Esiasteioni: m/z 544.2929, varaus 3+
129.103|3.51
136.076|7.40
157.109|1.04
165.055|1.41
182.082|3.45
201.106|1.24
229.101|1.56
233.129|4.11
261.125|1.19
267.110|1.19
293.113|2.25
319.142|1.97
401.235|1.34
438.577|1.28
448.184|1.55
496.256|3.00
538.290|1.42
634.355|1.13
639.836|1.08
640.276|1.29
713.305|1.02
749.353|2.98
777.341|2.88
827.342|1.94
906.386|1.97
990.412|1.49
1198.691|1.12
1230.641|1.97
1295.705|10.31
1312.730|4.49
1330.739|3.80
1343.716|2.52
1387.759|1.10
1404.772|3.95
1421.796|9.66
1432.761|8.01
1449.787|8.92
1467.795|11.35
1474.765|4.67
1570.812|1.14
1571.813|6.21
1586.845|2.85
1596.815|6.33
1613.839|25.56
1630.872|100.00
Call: RMLPSTSRRLNHY
Match confidence: secure
Mods: none; Elemental formula: C69H115N25O19S; Precursor error: +2.9 ppm; Explained intensity: 62%; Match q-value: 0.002; From protein: 26S proteasome non-ATPase regulatory subunit 3 (PSMD3, O43242); Protein positions: 99-111; Taxon: Homo sapiens; Observed mass: 1629.857 Da; Order not shown by the fragments: P4-L10
What each peak is: 1630.872 (prec); 1295.705 (b11-NH3); 1421.796 (a12); 1449.787 (b12); 1432.761 (b12-NH3); 136.076 (Imm-Y); 1474.765 (y12); 1312.730 (b11); 182.082 (y1); 1343.716 (y11); 319.142 (y2); 1230.641 (y10); 538.290 (prec-H2O(3+)); 401.235 (b3); 1198.691 (b10)
Likely interfering peptide: PYNHQHEY, 2+, precursor 544.23. Ions: 261.125 (b2); 448.184 (y3); 713.305 (y5); 777.341 (b6); 827.342 (y6); 906.386 (b7); 990.412 (y7)

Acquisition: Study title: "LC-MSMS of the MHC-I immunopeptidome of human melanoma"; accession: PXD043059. This one is from Homo sapiens. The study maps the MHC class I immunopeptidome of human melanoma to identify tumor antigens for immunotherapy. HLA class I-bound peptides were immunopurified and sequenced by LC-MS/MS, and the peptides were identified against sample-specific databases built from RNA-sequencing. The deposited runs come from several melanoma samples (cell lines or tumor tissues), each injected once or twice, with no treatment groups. Conditions of this sample: extract: MHC class I immunoprecipitated peptides. Prep note: protease digestion skipped. Measurements were performed with orbitrap as the instrument.